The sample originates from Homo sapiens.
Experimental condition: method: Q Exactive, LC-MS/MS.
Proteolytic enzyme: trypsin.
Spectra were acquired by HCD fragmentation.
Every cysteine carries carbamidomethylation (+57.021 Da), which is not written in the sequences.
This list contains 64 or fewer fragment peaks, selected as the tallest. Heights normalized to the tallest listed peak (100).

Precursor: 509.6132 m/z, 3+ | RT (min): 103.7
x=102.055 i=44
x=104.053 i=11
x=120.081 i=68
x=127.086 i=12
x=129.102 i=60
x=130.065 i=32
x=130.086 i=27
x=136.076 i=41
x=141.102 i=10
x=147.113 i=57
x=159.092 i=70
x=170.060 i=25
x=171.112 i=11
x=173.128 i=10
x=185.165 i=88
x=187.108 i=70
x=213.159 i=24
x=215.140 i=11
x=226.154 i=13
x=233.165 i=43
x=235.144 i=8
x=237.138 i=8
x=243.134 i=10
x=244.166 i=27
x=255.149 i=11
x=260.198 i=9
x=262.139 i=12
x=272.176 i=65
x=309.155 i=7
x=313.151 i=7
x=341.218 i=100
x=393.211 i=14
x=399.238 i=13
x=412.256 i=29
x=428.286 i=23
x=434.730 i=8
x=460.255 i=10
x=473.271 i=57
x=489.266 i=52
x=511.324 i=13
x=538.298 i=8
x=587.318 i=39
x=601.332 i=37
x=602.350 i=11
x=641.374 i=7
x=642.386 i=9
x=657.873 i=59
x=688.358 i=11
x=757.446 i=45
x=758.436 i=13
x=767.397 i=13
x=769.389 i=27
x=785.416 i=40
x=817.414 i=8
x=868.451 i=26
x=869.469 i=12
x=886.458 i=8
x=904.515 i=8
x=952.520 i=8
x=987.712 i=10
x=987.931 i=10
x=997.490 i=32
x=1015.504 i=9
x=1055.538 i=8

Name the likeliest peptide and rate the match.
LVWIETPTNPTQK
Confidence: 0.99

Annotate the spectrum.
imm E at 102.055, y1-H2O at 129.102, y1-NH3 at 130.086, y1 at 147.113, imm W at 159.092, a2 at 185.165, b2 at 213.159, y4^2 at 237.138, int PTN at 313.151, y7^2 at 393.211, b3 at 399.238, y8-H2O^2 at 434.730, y4 at 473.271, y5 at 587.318, b5 at 641.374, y6 at 688.358, y7-H2O at 767.397, y7 at 785.416, y8-H2O at 868.451, y8 at 886.458, y9-H2O at 997.490, y9 at 1015.504

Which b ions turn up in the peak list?
b2, b3 and b5.